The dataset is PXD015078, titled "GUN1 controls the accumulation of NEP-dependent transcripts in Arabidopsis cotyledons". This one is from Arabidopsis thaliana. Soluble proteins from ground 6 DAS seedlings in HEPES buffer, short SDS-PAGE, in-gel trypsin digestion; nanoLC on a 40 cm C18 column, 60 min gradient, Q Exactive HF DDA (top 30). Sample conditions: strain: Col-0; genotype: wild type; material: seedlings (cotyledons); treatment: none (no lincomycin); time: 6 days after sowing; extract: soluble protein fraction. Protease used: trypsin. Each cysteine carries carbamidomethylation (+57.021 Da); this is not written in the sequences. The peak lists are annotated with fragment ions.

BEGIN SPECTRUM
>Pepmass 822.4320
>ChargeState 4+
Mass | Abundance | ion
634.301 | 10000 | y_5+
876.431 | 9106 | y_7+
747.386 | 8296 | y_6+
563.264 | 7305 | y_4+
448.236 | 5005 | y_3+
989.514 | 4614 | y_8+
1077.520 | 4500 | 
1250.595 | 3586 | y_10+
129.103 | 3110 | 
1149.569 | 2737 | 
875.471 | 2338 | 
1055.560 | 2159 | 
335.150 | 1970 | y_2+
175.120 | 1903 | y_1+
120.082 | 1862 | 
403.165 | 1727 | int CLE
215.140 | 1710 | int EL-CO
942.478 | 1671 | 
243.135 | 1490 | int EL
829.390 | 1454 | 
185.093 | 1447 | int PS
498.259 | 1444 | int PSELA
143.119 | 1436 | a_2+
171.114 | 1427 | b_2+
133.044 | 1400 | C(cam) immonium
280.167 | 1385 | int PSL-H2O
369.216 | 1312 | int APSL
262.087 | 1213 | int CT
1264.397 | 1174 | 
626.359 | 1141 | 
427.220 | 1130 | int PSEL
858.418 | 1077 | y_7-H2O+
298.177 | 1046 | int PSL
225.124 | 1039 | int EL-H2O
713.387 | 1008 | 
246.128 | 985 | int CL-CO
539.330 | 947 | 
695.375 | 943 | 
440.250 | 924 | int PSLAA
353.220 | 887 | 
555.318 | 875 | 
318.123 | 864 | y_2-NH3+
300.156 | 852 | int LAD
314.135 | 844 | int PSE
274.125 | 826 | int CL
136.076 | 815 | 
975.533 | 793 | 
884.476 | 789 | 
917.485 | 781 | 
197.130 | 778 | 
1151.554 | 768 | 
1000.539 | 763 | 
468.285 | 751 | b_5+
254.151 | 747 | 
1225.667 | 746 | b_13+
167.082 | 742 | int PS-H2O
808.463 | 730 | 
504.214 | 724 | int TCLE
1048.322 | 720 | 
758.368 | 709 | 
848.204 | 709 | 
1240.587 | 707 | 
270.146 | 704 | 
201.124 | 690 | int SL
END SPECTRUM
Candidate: VAPSLAAGCTAILKPSELASVTCLELADICR
Confidence: good
Formula: C140H240N38O46S3
Mass error: +6.6 ppm
Bond coverage: 12 of 30
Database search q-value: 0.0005
Species: Arabidopsis thaliana